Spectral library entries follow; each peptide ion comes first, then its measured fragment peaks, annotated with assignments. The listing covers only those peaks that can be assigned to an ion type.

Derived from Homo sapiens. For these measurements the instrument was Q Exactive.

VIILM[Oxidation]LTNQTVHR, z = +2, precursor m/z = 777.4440
```text
175.119; 50 "y1"
185.165; 45 "a2"
199.179; 19 "II-CO internal"
213.160; 100 "b2"
227.173; 17 "II internal"
312.179; 37 "y2"
326.243; 48 "b3"
374.214; 19 "ILM[Oxidation] internal"
411.248; 19 "y3"
439.328; 15 "b4"
526.287; 14 "y9-CH4SO++"
558.285; 18 "y9++"
586.370; 14 "b5"
614.822; 15 "y10++"
640.359; 14 "y5"
671.369; 19 "y11++"
745.443; 23 "precursor-CH4SO++"
754.398; 24 "y6"
855.442; 46 "y7"
968.528; 63 "y8"
1051.555; 33 "y9-CH4SO"
1115.558; 46 "y9"
1164.638; 30 "y10-CH4SO"
1228.650; 37 "y10"
```
Match probability: 99%